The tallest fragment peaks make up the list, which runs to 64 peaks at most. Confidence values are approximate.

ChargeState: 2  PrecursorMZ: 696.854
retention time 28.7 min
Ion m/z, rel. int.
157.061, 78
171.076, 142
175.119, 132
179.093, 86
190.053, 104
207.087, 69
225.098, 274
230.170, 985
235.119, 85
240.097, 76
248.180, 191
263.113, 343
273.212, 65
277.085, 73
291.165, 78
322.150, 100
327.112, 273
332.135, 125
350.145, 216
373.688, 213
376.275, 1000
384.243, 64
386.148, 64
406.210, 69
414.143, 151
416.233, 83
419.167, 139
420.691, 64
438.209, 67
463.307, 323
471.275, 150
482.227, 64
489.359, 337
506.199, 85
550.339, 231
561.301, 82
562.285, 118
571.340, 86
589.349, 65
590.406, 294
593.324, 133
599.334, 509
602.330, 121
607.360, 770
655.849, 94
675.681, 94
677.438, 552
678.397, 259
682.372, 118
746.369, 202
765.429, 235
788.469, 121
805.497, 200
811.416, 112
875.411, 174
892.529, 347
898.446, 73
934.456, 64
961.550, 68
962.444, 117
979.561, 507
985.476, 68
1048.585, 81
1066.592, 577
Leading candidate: (ac)-M(ox)HSSSQSTLK(tmt)
Estimated probability: 99%
Modifications: acetylation on the N-terminus, oxidation on M1 and a TMT 6/10/11-plex tag on K10
Molecular formula: C54[13C]4H98N15[15N]O21S
Calculated mass: 1391.6918 Da
Bond coverage: 9 of 9
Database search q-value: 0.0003
From protein: Short stop, isoform H (shot, A1Z9J3)
Organism: Drosophila melanogaster
Precursor neutral mass: 1391.693 Da
Labelled peaks: 376.28 is y1 | 230.17 is whole tag | 1066.59 is y8 | 677.44 is y4 | 979.56 is y7 | 892.53 is y6 | 263.11 is b2-64 | 489.36 is y2 | 590.41 is y3 | 327.11 is b2 | 350.15 is b3-64 | 805.50 is y5 | 414.14 is b3 | 593.32 is y9-18^2 | 602.33 is y9^2 | 788.47 is y5-17 | 190.05 is b1 | 1048.59 is y8-18 | 961.55 is y7-18 | 386.15 is a3

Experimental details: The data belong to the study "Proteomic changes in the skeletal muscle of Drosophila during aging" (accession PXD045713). The sample was taken from Drosophila melanogaster. Experimental condition: run type: fraction series; strain: w1118; material: thorax (skeletal muscle), male; mixed conditions: age 1 week and 8 weeks; fraction: 10. The peptides result from digestion with trypsin. Acquisition: HCD on Orbitrap Fusion.